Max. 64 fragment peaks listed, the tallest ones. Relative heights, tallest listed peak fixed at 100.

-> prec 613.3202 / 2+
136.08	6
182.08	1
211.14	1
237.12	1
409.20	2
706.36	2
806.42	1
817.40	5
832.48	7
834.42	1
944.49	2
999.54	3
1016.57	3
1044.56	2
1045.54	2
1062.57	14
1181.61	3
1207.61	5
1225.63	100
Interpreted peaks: 182.08 = y1, 832.48 = y6, 1062.57 = y8, 706.36 = b5, 834.42 = b6, 1044.56 = b8, 944.49 = y7-NH3, 1045.54 = y8-NH3, 817.40 = b6-NH3, 409.20 = b6-NH3++, 237.12 = a2, 806.42 = a6, 1016.57 = a8, 1225.63 = precursor, 136.08 = imm Y
Likeliest peptide: YTERRQPLY (prob. 0.99)
Formula: C55H84N16O16; Precursor error: +0.6 ppm; Explained intensity: 92%; Cleavages seen: 5 of 8; Source protein: Endoplasmic reticulum-Golgi intermediate compartment protein 1 (ERGIC1, Q969X5); Residues: 242-250; Protein's organism: Homo sapiens; Precursor neutral mass: 1224.626 Da; Order not shown by the fragments: T2-E3, P7-L8

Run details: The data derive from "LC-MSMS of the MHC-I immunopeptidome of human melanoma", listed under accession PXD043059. The sample was sourced from Homo sapiens. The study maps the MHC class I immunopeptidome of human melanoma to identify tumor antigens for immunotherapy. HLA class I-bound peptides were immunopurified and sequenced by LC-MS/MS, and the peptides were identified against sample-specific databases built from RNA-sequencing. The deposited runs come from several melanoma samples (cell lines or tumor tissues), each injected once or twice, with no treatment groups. The sample: extract: MHC class I immunoprecipitated peptides. No protease was added before measurement. Tandem mass spectra were obtained on orbitrap.